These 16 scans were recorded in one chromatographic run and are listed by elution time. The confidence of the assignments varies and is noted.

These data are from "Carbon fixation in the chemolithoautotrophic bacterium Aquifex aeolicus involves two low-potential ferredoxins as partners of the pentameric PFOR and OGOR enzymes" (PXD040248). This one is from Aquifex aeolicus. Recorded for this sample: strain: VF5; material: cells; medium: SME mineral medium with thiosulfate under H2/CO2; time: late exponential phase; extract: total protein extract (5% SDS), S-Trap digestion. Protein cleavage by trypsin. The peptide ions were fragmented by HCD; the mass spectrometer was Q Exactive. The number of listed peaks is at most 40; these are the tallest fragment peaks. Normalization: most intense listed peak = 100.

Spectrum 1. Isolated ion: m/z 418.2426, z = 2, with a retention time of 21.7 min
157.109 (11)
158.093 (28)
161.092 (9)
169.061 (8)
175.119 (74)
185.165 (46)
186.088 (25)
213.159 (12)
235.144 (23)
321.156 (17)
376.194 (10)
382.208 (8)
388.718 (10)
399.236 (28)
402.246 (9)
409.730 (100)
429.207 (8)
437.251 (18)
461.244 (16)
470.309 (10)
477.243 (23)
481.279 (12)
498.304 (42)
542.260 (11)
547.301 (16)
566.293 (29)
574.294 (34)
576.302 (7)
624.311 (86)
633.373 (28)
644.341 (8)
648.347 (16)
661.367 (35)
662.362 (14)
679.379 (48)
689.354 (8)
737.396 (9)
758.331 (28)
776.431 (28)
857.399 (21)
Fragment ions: no assignments
ID: not identified

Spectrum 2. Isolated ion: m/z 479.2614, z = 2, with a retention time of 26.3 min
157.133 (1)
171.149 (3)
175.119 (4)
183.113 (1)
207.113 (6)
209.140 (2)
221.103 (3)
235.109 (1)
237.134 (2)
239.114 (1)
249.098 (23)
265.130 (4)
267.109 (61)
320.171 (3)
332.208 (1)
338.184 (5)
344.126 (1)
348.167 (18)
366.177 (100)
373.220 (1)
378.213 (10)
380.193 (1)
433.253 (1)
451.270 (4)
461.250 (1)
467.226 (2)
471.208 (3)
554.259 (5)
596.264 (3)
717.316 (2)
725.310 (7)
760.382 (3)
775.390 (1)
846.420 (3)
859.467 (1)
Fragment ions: no assignments
ID: none found

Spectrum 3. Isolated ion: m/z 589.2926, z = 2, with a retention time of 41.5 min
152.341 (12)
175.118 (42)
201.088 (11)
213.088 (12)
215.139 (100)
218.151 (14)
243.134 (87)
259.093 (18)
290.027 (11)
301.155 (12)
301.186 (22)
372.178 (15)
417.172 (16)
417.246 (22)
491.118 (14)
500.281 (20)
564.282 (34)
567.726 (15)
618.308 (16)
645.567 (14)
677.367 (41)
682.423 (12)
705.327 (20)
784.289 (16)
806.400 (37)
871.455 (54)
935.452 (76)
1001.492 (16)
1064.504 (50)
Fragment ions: no assignments
ID: no reliable match

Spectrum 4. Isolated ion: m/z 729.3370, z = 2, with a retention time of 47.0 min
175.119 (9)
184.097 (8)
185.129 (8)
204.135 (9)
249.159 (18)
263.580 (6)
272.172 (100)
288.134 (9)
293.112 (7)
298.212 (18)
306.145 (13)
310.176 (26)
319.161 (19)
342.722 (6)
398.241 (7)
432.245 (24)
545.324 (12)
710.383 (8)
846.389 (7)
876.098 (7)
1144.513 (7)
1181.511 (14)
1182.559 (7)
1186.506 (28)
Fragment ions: 175.119 is y1, 272.172 is y2, 1181.511 is y10, 1186.506 is b10, 249.159 is a2
ID: LYGEEENVHDPR, 0.75; something else, 0.25

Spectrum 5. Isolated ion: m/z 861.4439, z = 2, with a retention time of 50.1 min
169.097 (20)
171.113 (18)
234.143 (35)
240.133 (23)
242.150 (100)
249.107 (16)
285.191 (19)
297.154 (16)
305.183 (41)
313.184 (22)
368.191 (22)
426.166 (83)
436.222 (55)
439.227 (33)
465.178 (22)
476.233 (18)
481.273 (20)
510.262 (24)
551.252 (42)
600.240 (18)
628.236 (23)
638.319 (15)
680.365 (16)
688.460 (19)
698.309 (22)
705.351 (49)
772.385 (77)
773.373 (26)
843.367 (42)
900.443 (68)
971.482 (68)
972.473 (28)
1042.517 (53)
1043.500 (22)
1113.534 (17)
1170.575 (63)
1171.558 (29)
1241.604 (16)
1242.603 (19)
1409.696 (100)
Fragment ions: no assignments
ID: unknown

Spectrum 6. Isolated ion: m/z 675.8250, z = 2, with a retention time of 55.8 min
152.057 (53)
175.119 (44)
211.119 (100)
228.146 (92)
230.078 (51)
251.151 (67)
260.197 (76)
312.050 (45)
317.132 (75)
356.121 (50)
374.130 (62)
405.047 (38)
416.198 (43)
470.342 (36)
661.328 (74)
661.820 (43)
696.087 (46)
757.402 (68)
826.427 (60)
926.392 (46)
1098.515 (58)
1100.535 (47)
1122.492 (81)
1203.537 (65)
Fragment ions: no assignments
ID: unknown

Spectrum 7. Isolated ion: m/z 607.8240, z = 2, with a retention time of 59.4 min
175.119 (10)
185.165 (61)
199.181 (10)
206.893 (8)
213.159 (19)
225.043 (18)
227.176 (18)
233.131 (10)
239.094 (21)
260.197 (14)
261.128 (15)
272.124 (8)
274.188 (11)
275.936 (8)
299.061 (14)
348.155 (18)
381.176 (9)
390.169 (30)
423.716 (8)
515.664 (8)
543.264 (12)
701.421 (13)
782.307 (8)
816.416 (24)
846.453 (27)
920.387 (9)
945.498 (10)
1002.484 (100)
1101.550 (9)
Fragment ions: 175.119 is y1, 274.188 is y2, 816.416 is y7, 1002.484 is y9, 1101.550 is y10, 213.159 is b2, 185.165 is a2
ID: LVGEGNEEIVR, 0.85; something else, 0.15
PTMs: none
Monoisotopic mass: 1213.6303 Da
Intensity explained: 44%
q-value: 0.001
Protein match: Uncharacterized protein (aq_1843, O67697)

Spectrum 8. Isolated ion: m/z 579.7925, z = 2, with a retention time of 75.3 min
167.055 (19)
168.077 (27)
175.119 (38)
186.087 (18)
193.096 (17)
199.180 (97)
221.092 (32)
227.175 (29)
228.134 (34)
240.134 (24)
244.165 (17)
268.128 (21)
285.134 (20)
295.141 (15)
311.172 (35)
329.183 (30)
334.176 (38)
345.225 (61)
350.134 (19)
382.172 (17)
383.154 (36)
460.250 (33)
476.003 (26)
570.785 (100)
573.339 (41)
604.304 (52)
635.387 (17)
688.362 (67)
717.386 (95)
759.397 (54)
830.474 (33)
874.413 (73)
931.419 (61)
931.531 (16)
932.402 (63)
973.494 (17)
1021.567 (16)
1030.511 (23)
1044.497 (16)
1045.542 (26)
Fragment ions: 175.119 is y1, 874.413 is y7, 1030.511 is y9, 228.134 is b2, 268.128 is b3-NH3, 382.172 is b4-NH3, 570.785 is precursor-H2O 2+
ID: QVGNLEVDER, 0.40; something else, 0.60
Probably mixed in: INTILSEGGVR [z=2] - 329.183 is b3, 604.304 is y6, 717.386 is y7, 830.474 is y8

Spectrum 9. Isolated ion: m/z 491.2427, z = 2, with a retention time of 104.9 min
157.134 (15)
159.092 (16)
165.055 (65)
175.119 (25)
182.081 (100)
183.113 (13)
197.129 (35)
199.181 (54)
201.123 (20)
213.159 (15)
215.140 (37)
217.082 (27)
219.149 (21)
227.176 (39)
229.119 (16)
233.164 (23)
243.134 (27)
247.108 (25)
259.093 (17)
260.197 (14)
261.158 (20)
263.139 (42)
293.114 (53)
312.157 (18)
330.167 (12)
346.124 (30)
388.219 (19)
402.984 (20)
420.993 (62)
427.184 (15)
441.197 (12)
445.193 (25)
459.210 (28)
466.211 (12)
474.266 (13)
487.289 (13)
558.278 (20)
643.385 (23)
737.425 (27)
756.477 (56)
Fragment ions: 182.081 is y1, 201.123 is b2, 330.167 is b3, 459.210 is b4, 558.278 is b5, 293.114 is y2-H2O, 183.113 is b2-H2O, 312.157 is b3-H2O, 441.197 is b4-H2O, 346.124 is int SEE, 445.193 is int SEEV
ID: LSEEVLEY, 0.90
PTMs: none
Monoisotopic mass: 980.4702 Da
Intensity explained: 29%
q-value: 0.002
Protein match: Diaminopimelate epimerase (dapF, O67693)

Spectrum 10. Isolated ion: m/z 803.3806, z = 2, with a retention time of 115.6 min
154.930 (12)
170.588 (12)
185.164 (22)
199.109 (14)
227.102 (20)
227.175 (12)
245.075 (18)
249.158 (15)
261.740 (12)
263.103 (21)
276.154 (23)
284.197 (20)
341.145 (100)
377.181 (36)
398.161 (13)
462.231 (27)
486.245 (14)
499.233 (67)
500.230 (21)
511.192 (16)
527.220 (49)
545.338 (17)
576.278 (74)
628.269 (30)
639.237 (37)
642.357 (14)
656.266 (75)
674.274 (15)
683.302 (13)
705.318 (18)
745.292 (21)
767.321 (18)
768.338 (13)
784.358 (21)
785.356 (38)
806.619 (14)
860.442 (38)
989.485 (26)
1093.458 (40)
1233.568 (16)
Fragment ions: no assignments
ID: unassigned

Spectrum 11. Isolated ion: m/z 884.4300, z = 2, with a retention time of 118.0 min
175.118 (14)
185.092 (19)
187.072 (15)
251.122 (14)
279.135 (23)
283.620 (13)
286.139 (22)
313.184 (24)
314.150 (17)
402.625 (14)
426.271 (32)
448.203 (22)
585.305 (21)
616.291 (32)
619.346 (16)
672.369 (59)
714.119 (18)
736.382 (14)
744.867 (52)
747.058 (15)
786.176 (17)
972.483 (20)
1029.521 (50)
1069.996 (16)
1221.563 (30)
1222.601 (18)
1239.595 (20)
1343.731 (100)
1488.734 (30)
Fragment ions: no assignments
ID: no reliable match

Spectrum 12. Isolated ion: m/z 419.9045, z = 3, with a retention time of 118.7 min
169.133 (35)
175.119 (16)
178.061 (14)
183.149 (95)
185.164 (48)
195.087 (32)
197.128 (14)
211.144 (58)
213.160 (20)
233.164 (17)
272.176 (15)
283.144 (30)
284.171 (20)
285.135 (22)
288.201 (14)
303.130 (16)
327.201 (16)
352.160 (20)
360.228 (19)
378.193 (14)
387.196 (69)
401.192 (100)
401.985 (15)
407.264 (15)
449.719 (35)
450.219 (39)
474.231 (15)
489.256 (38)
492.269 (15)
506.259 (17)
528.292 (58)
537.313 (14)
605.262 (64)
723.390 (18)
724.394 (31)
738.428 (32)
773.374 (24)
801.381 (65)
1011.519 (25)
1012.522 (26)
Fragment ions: no assignments
ID: not identified

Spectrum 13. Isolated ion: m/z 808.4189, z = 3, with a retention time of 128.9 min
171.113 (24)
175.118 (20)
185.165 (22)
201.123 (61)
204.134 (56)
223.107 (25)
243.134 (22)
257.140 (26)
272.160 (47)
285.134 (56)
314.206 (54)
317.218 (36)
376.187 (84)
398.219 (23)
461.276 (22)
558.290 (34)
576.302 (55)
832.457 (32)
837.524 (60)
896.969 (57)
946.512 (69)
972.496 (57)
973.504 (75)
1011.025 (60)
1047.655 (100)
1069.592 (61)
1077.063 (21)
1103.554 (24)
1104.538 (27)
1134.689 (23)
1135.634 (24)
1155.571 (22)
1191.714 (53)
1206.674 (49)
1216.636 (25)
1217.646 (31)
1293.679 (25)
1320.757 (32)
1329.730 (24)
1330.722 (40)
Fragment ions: no assignments
ID: not identified

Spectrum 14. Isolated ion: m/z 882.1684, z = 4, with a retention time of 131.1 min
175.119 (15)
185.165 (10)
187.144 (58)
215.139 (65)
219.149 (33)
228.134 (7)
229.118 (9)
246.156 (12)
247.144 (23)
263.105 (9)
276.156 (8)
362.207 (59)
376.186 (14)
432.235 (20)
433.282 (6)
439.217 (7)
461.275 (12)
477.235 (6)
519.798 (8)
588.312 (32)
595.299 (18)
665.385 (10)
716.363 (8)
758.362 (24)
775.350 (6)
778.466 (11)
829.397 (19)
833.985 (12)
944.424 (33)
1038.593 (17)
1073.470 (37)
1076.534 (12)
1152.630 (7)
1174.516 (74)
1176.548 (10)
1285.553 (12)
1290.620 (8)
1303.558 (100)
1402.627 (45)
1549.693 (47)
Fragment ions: no assignments
ID: no reliable match

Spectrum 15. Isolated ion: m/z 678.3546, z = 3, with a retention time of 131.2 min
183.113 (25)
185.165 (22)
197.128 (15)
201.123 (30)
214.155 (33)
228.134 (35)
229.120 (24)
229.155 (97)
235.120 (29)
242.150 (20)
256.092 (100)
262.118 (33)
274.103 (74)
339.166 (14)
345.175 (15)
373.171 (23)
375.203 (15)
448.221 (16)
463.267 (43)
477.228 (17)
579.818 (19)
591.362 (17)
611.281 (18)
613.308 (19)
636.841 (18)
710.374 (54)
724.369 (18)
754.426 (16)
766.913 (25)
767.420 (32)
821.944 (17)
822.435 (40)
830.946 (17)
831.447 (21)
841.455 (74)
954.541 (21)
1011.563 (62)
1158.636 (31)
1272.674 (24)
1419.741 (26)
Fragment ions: no assignments
ID: no peptide assigned

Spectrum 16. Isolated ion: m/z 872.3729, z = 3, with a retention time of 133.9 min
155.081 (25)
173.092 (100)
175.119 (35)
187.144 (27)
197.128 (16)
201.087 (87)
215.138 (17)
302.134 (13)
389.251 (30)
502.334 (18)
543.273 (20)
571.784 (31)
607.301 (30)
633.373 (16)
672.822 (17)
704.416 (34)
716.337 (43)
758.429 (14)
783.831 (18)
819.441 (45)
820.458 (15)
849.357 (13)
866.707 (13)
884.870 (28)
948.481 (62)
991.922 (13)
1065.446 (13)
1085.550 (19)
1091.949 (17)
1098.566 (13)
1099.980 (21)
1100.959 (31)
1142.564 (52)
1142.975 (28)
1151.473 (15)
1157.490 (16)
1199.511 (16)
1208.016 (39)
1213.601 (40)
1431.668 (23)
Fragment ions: no assignments
ID: unassigned